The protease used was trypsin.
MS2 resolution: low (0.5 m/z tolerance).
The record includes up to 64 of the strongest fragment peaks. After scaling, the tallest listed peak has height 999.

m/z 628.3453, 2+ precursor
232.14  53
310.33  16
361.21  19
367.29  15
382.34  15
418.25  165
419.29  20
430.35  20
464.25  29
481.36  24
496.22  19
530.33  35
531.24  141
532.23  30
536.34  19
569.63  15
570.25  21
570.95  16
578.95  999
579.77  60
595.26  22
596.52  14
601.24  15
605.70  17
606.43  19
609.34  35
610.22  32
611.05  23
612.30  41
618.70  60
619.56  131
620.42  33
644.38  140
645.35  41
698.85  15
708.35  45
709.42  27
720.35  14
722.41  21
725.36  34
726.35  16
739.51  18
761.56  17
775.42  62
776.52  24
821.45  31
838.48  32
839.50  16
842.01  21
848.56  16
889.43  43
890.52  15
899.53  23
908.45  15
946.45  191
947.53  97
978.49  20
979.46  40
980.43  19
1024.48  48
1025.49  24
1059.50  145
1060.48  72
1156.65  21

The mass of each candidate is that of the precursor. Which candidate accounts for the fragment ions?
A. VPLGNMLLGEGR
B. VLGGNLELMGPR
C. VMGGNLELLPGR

A

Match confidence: confident, 99%
Labelled peaks: 232.14 (y2 +GR); 361.21 (y3 +E); 418.25 (y4 +G); 531.24 (y5 +L); 644.38 (y6 +L); 775.42 (y7 +M); 889.43 (y8 +N); 946.45 (y9 +G); 1059.50 (y10 +L); 530.33 (y10^2+); 1156.65 (y11 +P); 578.95 (y11^2+); 481.36 (b5); 612.30 (b6 +M); 725.36 (b7 +L); 838.48 (b8 +L); 1024.48 (b10 +GE); 464.25 (b5-17); 595.26 (b6-17); 708.35 (b7-17); 821.45 (b8-17); 619.56 (p-18^2+); 419.29 (y4 13C); 532.23 (y5 13C); 645.35 (y6 13C); 709.42 (b7-17 13C); 726.35 (b7 13C); 776.52 (y7 13C); 839.50 (b8 13C); 890.52 (y8 13C); 947.53 (y9 13C); 1025.49 (b10 13C); 1060.48 (y10 13C)